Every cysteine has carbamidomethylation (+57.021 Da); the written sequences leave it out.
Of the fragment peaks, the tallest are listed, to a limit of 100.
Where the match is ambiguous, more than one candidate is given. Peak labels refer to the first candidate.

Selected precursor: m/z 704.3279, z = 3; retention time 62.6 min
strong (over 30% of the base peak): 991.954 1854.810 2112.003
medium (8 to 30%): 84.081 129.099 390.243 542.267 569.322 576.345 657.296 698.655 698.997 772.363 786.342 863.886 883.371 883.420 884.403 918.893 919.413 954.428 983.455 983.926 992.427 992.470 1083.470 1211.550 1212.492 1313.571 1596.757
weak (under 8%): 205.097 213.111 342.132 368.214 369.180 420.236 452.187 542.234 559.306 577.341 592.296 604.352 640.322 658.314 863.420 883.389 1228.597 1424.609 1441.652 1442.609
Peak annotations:
y15	1854.810
y16²⁺	991.954
y4	542.267
imm K-NH3	84.081
y8	954.428
y9	1083.470
y13	1596.757
y15-H2O²⁺	918.893
b7-NH3	883.420
y10	1211.550
prec-NH3³⁺	698.655
y5	657.296
y6	786.342
y15-NH3²⁺	919.413
y9²⁺	542.234
b3-NH3	369.180
y7	883.389
b10	1228.597
internal PED	342.132
Best candidate: KQEETQRQEAPEDTHER
Reliability: 99%
Precursor mass error: -2.7 ppm; Protein: Uncharacterized protein (HG562_01950, A0AAE7TS88); Species: Helicobacter pylori; Precursor neutral mass: 2109.962 Da; Order taken from the database: T5-R7, T14-R17

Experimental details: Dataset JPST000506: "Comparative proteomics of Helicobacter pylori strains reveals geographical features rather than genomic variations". Sample details: organism: Helicobacter pylori. The protease used was trypsin.